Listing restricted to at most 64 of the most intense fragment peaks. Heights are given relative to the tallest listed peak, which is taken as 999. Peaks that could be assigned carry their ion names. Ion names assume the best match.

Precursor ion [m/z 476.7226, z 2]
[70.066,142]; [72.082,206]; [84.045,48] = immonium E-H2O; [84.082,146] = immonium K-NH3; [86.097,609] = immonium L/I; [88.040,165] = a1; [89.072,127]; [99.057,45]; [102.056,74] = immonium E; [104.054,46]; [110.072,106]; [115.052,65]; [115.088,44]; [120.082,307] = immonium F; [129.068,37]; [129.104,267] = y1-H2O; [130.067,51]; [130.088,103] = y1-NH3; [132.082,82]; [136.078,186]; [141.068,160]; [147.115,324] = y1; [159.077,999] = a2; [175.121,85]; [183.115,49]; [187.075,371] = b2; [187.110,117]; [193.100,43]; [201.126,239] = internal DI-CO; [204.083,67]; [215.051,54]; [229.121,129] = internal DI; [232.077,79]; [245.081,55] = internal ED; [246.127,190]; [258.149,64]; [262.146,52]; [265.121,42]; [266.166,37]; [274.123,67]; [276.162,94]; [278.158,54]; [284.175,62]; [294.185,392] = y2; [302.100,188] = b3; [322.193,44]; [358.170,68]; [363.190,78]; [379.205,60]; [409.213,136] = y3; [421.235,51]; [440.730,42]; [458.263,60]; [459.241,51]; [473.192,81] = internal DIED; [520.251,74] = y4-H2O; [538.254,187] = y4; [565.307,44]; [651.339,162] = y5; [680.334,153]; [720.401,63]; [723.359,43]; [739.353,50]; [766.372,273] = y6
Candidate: DADIEDFK
Reliability: confident, 99%
Chemical formula: C41H61N9O17 | Mass error: +12.7 ppm | Matched intensity: 62% | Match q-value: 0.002 | Species: Homo sapiens | Precursor neutral mass: 951.431 Da | Order taken from the database: D1-A2

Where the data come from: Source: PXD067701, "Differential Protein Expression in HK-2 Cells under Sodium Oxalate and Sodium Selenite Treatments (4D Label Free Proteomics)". Sample organism: Homo sapiens. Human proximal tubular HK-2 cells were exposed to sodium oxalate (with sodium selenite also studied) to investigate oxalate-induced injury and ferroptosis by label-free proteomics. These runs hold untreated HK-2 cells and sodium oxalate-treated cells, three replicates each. Recorded for this sample: strain: HK-2; material: cells. Protein cleavage by trypsin. Instrument used: Q Exactive. Fragmentation used: HCD.